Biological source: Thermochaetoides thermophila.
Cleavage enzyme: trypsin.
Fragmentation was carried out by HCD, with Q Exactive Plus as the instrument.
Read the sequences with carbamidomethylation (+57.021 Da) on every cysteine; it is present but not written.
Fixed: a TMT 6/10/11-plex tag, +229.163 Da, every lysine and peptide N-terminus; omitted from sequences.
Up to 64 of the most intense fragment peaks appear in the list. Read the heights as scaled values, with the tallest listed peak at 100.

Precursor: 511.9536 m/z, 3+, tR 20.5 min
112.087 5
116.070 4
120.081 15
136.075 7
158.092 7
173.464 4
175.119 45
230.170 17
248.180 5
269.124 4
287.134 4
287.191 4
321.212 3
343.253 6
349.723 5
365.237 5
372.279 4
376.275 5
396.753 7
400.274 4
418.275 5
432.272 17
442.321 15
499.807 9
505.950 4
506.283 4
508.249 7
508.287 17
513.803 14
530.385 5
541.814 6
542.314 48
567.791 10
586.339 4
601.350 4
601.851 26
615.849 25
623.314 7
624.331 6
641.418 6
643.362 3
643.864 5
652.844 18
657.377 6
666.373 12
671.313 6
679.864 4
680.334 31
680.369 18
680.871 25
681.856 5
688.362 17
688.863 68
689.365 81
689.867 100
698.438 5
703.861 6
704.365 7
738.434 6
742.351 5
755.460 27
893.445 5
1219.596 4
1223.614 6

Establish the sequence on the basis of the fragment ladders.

A neutral mass of 1532.839 Da follows from the precursor at m/z 511.9536 with charge 3+.

Reading from the C-terminal end, the y series starts at water plus a proton (19.018):
y1 175.119: +156.101 = R
y ion 508.287: +333.168 = an unresolved gap
y ion 623.314: +115.027 = a gap consistent with D
y ion 680.334: +57.020 = G
y ion 893.445: +213.111 = a gap, perhaps G + R, or N + V
Last y ion to whole peptide (MH+): 640.40 = an unresolved gap

Here is the b series, read from the N-terminus and starting from a proton (1.007):
b1 343.253: +342.246 = L/I with the terminal +229.16
b2 442.321: +99.068 = V
b4 641.418: +199.097 = a gap, perhaps A + Q
b5 698.438: +57.020 = G
b6 755.460: +57.022 = G

From b 755.460, y 680.334 and the neutral mass: 99.06 = V

Reading, N- to C-terminus: LV[199.097 Da]GGVG[115.027 Da][333.168 Da]R (unresolved stretches are given as masses). L stands for leucine or isoleucine, which have the same mass.

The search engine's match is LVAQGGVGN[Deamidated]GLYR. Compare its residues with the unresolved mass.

The gap of 199.097 is AQ, calculated 199.096.
The gap of 115.027 is N[Deamidated], calculated 115.027.
The gap of 333.168 is GLY, calculated 333.169.
Whole peptide: calculated 1532.851 Da, measured 1532.839.

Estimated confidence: high
What each peak is:
y1: 175.119
y4: 508.287
y5: 623.314
y6: 680.334
y9: 893.445
b1: 343.253
b2: 442.321
b4: 641.418
b5: 698.438
b6: 755.460
y1-17: 158.092
b6-17: 738.434
precursor-18^3: 505.950
precursor-17^3: 506.283
immonium R-17: 112.087
immonium Y: 136.075
whole tag: 230.170